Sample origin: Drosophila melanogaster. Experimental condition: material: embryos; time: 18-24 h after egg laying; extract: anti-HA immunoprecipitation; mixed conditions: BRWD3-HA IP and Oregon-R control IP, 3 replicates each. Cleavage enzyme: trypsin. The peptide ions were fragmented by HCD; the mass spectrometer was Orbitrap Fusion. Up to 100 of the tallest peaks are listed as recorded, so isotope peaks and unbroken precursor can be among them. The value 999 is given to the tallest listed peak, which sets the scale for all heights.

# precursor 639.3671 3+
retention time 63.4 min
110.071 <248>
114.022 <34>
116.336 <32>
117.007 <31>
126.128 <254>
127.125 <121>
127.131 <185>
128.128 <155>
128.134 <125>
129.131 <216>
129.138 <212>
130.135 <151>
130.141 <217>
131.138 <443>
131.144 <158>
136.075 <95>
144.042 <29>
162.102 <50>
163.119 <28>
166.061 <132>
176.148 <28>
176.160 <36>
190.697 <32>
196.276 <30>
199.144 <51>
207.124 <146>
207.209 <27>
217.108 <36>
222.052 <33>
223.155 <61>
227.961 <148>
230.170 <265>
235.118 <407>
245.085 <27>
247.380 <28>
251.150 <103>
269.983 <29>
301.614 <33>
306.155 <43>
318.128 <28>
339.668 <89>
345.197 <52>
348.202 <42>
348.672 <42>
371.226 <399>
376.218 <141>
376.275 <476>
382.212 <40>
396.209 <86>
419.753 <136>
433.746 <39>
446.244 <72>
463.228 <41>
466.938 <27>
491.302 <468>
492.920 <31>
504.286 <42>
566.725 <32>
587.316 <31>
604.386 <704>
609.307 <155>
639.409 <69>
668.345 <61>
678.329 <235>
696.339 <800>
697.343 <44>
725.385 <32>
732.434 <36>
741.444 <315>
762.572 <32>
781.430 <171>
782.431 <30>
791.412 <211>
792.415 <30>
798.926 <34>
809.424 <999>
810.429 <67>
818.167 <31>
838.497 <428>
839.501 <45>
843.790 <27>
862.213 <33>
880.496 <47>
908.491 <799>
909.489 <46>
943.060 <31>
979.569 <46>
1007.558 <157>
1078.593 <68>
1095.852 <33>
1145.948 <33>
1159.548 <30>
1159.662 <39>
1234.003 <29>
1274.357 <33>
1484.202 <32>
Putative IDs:
* [TMT6plex]-DTYSIVVAPHLDK[TMT6plex], 99%
Calculated monoisotopic mass: 1915.0821 Da
Precursor mass error: -1.3 ppm
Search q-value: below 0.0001
Taxon: Drosophila melanogaster
Observed mass: 1915.079 Da
Ions assigned: y1 376.275, y2 491.302, y3 604.386, y4 741.444, y4++ 371.226, y5 838.497, y5++ 419.753, b1 345.197, b2 446.244, b3 609.307, b4 696.339, b5 809.424, b6 908.491, b7 1007.558, b8 1078.593, b4-H2O 678.329, b5-H2O 791.412, a4 668.345, a5 781.430, a6 880.496, a7 979.569, int(VV) 199.144, int(PH-CO) 207.124, int(HL-CO) 223.155, int(PH) 235.118, int(HL) 251.150, int(APH) 306.155, int(PHL) 348.202, int(PHLD) 463.228, Imm-H 110.071, Imm-Y 136.075, whole tag 230.170, reporter 126.128, reporter 127.125, reporter 127.131, reporter 128.128, reporter 128.134, reporter 129.131, reporter 129.138, reporter 130.135, reporter 130.141, reporter 131.138, reporter 131.144, b4 isotope 697.343, a5 isotope 782.431, b5-H2O isotope 792.415, b5 isotope 810.429, y5 isotope 839.501, b6 isotope 909.489